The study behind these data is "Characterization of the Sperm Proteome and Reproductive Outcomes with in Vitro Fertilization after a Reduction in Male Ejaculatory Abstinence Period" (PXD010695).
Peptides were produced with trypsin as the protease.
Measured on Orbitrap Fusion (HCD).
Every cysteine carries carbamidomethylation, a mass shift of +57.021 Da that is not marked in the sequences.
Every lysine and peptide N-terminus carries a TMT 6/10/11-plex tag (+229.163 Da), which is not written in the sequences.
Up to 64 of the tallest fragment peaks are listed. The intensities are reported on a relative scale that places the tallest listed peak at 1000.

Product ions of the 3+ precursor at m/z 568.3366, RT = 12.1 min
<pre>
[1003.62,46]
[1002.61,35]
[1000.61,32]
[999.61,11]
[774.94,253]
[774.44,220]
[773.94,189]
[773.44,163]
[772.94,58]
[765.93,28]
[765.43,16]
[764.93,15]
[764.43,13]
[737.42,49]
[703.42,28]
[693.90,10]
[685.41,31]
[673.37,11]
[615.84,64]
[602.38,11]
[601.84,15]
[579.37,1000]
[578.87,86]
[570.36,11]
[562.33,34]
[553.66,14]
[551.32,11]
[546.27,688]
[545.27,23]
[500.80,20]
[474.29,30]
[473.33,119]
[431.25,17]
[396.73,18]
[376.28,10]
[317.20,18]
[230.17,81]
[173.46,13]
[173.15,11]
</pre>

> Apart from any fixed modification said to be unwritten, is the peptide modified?
No, none to report.

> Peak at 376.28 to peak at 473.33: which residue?
The step is 97.05; proline (P) has residue mass 97.05 and matches it.

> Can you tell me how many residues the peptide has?
Its length is 9 residues.

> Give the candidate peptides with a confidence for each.
SNDPKTEPK
Confidence: 99%
Could also be: n/a

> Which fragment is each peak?
230.17 (whole tag), 317.20 (b1), 376.28 (y1), 431.25 (b2), 473.33 (y2), 500.80 (b5^2+), 546.27 (b3), 551.32 (b6^2+), 562.33 (precursor-H2O^3+), 570.36 (y6-H2O^2+), 579.37 (y6^2+), 615.84 (b7^2+), 685.41 (y4-H2O), 693.90 (y8^2+), 703.42 (y4)